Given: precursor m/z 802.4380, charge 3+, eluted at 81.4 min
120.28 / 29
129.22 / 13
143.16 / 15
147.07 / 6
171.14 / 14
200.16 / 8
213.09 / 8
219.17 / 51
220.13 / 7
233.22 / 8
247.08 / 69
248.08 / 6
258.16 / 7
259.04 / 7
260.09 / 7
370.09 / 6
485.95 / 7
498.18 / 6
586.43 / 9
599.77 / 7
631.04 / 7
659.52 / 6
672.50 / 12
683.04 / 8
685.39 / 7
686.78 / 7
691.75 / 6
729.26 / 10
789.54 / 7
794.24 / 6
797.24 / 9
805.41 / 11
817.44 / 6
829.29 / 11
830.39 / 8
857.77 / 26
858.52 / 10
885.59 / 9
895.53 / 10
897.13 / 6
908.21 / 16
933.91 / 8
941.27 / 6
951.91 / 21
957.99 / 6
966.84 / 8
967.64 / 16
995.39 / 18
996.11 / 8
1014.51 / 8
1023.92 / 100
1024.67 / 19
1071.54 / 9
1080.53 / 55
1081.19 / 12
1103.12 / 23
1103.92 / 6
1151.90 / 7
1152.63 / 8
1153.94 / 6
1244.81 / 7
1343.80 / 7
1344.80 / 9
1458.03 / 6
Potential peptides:
1. VFIGSSTGSLLVEDDAGVREILK, probability 0.99
PTMs: none; Theoretical neutral mass: 2404.2850 Da; Precursor error: +3.0 ppm; Matched intensity: 57%; Backbone bonds with an ion: 13 of 22
Fragment ions: imm F at 120.28, y(1)-H2O at 129.22, y(1) at 147.07, a(2) at 219.17, b(2) at 247.08, y(12)^2 at 672.50, y(20)^3 at 683.04, y(13)^2 at 729.26, y(15)^2 at 829.29, y(16)^2 at 857.77, y(8) at 885.59, y(17)^2 at 908.21, y(18)^2 at 951.91, y(19)^2 at 995.39, y(20)-H2O^2 at 1014.51, y(20)^2 at 1023.92, y(21)-NH3^2 or y(21)-H2O^2 at 1071.54, y(21)^2 at 1080.53, y(22)^2 at 1153.94, y(11) at 1244.81, y(12) at 1343.80

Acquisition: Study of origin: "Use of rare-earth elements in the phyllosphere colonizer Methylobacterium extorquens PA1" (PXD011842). Species sampled: Methylorubrum extorquens PA1. Recorded for this sample: strain: PA1; material: bacterial cells. Enzymatic digestion was performed using trypsin. Data were collected with HCD fragmentation on Orbitrap Fusion. Fragments were measured at unit resolution, so match them within 0.5 m/z.